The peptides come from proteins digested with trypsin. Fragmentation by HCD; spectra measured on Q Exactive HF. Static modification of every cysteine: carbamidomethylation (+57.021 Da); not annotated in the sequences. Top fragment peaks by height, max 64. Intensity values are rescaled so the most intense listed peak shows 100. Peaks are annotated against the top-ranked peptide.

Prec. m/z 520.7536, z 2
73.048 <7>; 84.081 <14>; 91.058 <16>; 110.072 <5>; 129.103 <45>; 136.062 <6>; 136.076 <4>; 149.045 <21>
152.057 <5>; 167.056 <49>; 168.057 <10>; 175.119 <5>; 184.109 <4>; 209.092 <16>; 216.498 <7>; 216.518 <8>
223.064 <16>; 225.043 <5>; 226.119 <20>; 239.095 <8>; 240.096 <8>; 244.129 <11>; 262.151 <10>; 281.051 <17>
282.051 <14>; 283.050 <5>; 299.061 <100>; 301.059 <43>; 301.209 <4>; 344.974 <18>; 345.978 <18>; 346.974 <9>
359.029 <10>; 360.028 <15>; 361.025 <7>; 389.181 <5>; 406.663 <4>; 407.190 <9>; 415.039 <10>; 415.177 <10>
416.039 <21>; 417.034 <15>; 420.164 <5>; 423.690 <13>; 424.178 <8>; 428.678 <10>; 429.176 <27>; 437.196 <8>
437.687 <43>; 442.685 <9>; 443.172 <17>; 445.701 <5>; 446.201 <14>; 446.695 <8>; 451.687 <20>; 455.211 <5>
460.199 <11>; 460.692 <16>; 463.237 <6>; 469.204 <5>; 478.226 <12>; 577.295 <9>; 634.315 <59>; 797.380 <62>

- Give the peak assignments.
  175.119: y1
262.151: y2
478.226: y4
577.295: y5
634.315: y6
797.380: y7
463.237: y8^2+
244.129: b2
407.190: b3
226.119: b2-H2O
389.181: b3-H2O
446.201: b4-H2O
84.081: K-NH3 immonium
136.076: Y immonium

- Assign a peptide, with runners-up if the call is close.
  DKYGVSESR, 99%

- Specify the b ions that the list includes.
  b2 and b3.

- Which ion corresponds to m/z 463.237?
  m/z 463.237 is due to y8^2+, that is, the last 8 residues (KYGVSESR), charge 2+.

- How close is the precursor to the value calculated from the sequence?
  The error is -0.8 ppm, given a calculated m/z of 520.7540.